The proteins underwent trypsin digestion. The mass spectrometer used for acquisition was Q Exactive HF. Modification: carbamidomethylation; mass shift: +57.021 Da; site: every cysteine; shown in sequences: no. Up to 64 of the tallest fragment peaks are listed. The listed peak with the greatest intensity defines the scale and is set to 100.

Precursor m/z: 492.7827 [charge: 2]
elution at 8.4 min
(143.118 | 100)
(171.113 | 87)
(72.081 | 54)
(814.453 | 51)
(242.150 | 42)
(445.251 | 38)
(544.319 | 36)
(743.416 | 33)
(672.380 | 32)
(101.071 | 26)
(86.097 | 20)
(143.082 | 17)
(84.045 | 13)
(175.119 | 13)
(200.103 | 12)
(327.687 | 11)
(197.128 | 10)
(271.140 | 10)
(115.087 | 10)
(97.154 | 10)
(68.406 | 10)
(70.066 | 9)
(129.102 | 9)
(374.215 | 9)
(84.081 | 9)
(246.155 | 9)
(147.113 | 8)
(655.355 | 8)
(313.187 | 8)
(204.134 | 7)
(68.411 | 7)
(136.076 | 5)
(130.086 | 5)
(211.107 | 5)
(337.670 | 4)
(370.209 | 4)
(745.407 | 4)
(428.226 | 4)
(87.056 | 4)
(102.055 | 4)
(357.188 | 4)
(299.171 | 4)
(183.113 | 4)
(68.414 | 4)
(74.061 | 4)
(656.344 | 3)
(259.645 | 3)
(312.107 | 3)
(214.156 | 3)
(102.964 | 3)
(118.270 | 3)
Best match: AVAAQVAQAR
Confidence in the match: 99%
Also possible: nothing close
PTMs: none; Elemental formula: C41H73N15O13; Calculated mass: 983.5512 Da; Explained intensity: 79%; Cleavages seen: 8 of 9; Source protein: Endocuticle structural glycoprotein Abd-9 (Abd-9, A0A222NTC4); Protein positions: 116-125; Order not fixed by the main ion series: A1-V2
Interpreted peaks:
175.12  y1
246.16  y2
374.22  y3
445.25  y4
544.32  y5
672.38  y6
743.42  y7
814.45  y8
171.11  b2
242.15  b3
313.19  b4
357.19  y3-NH3
428.23  y4-NH3
655.36  y6-NH3
143.12  a2
214.16  a3
115.09  internal AA-CO
143.08  internal AA
200.10  internal AQ
271.14  internal AAQ
299.17  internal AQV
370.21  internal VAAQ
72.08  immonium V
84.05  immonium Q-NH3
101.07  immonium Q